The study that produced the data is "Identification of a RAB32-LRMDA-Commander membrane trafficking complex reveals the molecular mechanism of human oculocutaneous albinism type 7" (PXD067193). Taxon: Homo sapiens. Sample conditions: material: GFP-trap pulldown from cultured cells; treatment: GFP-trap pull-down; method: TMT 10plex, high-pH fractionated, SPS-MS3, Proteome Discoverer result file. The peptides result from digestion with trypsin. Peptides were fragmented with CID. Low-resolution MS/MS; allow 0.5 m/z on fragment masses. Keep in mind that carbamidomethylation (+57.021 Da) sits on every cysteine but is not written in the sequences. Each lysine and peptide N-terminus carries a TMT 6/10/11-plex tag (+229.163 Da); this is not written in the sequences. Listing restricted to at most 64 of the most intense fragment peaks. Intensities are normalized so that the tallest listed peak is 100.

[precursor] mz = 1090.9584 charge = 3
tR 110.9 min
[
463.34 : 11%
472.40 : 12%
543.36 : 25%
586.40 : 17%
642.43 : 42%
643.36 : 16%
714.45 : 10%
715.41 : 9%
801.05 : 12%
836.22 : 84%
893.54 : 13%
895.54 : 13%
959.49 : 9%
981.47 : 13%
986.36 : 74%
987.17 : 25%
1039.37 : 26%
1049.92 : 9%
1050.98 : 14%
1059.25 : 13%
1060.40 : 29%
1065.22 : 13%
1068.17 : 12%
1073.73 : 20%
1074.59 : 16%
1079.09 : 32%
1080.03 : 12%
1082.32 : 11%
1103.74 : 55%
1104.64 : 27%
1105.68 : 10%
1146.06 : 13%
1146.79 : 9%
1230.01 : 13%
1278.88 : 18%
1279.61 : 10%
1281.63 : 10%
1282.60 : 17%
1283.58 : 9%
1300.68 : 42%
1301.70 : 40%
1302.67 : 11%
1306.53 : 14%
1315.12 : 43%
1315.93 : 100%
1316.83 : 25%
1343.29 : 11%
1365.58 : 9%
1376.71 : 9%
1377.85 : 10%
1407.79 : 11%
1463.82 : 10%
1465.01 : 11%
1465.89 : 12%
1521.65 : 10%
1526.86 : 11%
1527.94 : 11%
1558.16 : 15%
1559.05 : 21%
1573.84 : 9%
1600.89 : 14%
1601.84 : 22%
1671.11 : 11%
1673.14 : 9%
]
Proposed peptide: LEAVPLEFGDYHPLKPITVTESK
Match confidence: firm
Modified residues: only the fixed ones
Calculated monoisotopic mass: 3269.8520 Da
Precursor error: +0.4 ppm
Backbone bonds with an ion: 11 of 22
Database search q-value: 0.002
Protein's organism: Homo sapiens
Neutral mass: 3269.853 Da
Order taken from the database: P5-E7, F8-D10, P13-K15, P16-I17, T18-E21, S22-K23
Peak assignments:
* 463.34 = y2
* 472.40 = b2
* 543.36 = b3
* 642.43 = b4
* 643.36 = b4+i
* 801.05 = b12^2
* 836.22 = y11^2
* 893.54 = y6
* 981.47 = b7
* 986.36 = y13^2
* 1103.74 = y8
* 1104.64 = y8+i
* 1300.68 = b10
* 1301.70 = b10+i
* 1315.12 = y19^2
* 1463.82 = b11
* 1465.01 = y22^2
* 1600.89 = b12
* 1671.11 = y11